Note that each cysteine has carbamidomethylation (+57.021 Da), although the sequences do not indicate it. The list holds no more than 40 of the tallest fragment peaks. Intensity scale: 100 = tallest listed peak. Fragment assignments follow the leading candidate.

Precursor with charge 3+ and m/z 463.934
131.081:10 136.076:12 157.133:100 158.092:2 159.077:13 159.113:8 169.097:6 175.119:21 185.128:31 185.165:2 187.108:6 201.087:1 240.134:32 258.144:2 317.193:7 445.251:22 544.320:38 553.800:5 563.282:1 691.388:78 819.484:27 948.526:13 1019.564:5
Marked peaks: y_1 (175.119), y_3 (317.193), y_4 (445.251), y_5 (544.320), y_6 (691.388), y_7 (819.484), y_8 (948.526), y_9 (1019.564), y_10(2+) (553.800), b_2 (185.128), y_1-NH3 (158.092), a_2 (157.133), int SA-CO (131.081), int SA (159.077), int VS-CO (159.113), int VS-H2O (169.097), int VS (187.108), int AE (201.087), int EK-H2O (240.134), int EK (258.144)
Interpretation: AIVSAEKFVQAAR (99%)
Molecular formula: C62H104N18O18 | Monoisotopic mass: 1388.7776 Da | Order not shown by the fragments: A1-I2

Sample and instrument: Proteolysis was carried out with trypsin. Acquisition was done on Q Exactive.